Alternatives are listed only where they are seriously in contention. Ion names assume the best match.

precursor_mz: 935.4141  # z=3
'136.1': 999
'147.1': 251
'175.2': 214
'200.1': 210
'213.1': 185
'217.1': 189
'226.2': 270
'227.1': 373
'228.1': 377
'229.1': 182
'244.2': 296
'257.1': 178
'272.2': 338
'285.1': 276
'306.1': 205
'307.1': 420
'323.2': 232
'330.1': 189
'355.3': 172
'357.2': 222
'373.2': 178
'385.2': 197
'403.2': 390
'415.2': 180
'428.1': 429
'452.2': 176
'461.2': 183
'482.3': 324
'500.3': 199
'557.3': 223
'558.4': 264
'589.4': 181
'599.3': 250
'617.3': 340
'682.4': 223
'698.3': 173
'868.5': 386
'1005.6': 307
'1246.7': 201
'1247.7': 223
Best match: no confident match

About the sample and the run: Source organism: Mus musculus. These spectra were measured on Orbitrap Fusion Lumos. Low-resolution MS/MS; allow 0.5 m/z on fragment masses.